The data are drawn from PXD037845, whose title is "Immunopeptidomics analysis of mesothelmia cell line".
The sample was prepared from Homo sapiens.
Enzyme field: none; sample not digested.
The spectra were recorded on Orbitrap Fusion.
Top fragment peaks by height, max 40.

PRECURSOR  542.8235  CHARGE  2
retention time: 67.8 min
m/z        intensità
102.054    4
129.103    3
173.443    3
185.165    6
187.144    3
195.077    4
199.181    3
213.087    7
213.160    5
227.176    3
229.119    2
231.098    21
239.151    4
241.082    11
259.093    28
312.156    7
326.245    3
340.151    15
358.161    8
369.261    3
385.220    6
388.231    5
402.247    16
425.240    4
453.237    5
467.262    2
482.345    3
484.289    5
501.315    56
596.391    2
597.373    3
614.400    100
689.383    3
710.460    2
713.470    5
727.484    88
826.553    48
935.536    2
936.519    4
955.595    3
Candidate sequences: {"EEVLLVRNL": "very strong, 99%"}
Modifications: none
Elemental formula: C48H85N13O15
Calculated monoisotopic mass: 1083.6288 Da
Explained intensity: 90%
Backbone bonds with an ion: 6 of 8
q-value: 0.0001
Protein match: Rho family-interacting cell polarization regulator 1 (RIPOR1, Q6ZS17)
Explained peaks: [(102.054, "a1"), (185.165, "internal VL-CO"), (199.181, "internal LL-CO"), (213.160, "internal VL"), (227.176, "internal LL"), (229.119, "y2-NH3"), (231.098, "a2"), (241.082, "b2-H2O"), (259.093, "b2"), (326.245, "internal VLL"), (340.151, "b3-H2O"), (358.161, "b3"), (369.261, "internal LVR"), (385.220, "y3-NH3"), (402.247, "y3"), (453.237, "b4-H2O"), (482.345, "internal LLVR"), (484.289, "y4-NH3"), (501.315, "y4"), (597.373, "y5-NH3"), (614.400, "y5"), (710.460, "y6-NH3"), (727.484, "y6"), (826.553, "y7"), (935.536, "b8-H2O"), (936.519, "b8-NH3"), (955.595, "y8")]